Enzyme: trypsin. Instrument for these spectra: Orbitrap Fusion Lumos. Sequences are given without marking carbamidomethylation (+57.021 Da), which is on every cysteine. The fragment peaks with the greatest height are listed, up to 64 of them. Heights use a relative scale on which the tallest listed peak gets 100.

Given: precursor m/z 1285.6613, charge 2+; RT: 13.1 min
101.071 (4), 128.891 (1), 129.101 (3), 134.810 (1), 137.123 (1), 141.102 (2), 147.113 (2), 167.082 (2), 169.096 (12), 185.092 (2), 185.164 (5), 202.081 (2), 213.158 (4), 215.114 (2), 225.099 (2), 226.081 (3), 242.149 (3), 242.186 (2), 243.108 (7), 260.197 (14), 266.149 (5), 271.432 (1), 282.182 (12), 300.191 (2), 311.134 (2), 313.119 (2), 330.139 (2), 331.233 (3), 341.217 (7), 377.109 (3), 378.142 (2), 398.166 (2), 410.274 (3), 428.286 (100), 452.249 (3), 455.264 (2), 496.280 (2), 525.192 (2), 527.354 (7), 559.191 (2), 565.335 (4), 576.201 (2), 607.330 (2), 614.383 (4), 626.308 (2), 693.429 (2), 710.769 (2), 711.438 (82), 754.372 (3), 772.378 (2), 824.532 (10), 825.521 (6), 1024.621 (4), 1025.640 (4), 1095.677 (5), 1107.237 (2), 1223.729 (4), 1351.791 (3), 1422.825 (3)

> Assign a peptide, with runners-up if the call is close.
{"VIQNSTECTDAQQASLLPSVPALK": "near certain, 99%"}

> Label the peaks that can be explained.
101.07: Imm-Q, 129.10: y1-H2O, 141.10: int(PA-CO), 147.11: y1, 167.08: int(PS-H2O), 169.10: int(PA), 185.09: int(PS), 185.16: a2, 202.08: int(NS), 213.16: b2, 215.11: int(QN-CO), 242.15: int(IQ), 242.19: y2-H2O, 243.11: int(QN), 260.20: y2, 282.18: int(PAL), 330.14: int(QNS), 331.23: y3, 341.22: b3, 377.11: int(CTD), 410.27: y4-H2O, 428.29: y4, 452.25: int(PSVPA), 455.26: b4, 527.35: y5, 565.34: int(PSVPAL), 614.38: y6, 626.31: b6-NH3, 693.43: y7-H2O, 711.44: y7, 754.37: b7-H2O, 772.38: b7, 824.53: y8, 1095.68: y11, 1223.73: y12, 1351.79: y13, 1422.83: y14